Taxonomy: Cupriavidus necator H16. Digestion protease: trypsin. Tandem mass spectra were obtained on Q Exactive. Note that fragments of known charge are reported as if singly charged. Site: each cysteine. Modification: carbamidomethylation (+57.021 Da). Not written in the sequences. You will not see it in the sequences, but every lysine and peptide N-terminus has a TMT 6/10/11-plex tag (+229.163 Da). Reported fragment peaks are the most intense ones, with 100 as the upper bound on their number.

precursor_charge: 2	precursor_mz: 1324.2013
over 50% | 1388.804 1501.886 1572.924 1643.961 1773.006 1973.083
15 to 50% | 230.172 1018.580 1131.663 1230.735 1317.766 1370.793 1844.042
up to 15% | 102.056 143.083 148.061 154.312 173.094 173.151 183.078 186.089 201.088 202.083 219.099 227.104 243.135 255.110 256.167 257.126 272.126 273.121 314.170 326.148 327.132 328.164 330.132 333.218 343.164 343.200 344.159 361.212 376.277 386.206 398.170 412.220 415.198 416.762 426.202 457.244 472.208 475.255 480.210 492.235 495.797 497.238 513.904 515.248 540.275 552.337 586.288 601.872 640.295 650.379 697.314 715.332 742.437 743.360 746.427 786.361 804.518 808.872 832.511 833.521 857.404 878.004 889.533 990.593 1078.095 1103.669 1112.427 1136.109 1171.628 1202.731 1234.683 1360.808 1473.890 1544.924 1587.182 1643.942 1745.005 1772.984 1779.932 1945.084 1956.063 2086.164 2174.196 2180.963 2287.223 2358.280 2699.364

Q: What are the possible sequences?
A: MNKGELVSAIAAEAELSNAAAE
Confidence in the match: 0.99
Other candidates: nothing close

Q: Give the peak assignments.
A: y1 +E at 148.061, y2 +A at 219.099, b1 +M at 361.212, b2 +N at 475.255, b3 +K at 832.511, b4 +G at 889.533, b5 +E at 1018.580, b6 +L at 1131.663, b7 +V at 1230.735, b8 +S at 1317.766, b9 +A at 1388.804, b10 +I at 1501.886, b11 +A at 1572.924, b12 +A at 1643.961, b13 +E at 1773.006, b14 +A at 1844.042, b15 +E at 1973.083, b16 +L at 2086.164, b19 +SNA at 2358.280, y2-H2O at 201.088, y3-H2O at 272.126, y4-H2O at 343.164, y8-H2O at 786.361, y9-H2O at 857.404, b2-H2O at 457.244, b9-H2O at 1370.793, b13-H2O++ at 878.004, b15-NH3 at 1956.063, b17-H2O++ at 1078.095, a1 at 333.218, a3 at 804.518, a6 at 1103.669, a7 at 1202.731, a9 at 1360.808, a10 at 1473.890, a11 at 1544.924, a13 at 1745.005, a15 at 1945.084, internal AA at 143.083, internal NA at 186.089, internal SN at 202.083, internal EL at 243.135, internal SNA-H2O at 255.110, internal AIA at 256.167, internal NAA at 257.126, internal SNA at 273.121, internal AEL at 314.170, internal NAAA at 328.164, internal EAE at 330.132, internal SAIA at 343.200, internal SNAA at 344.159, internal LSNA at 386.206, imm. E at 102.056, tag ion at 230.172

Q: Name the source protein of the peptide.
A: DNA-binding protein HU family (hupB3, Q0K1U9), residues 1 to 22.

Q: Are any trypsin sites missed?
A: After K3; 1 in total.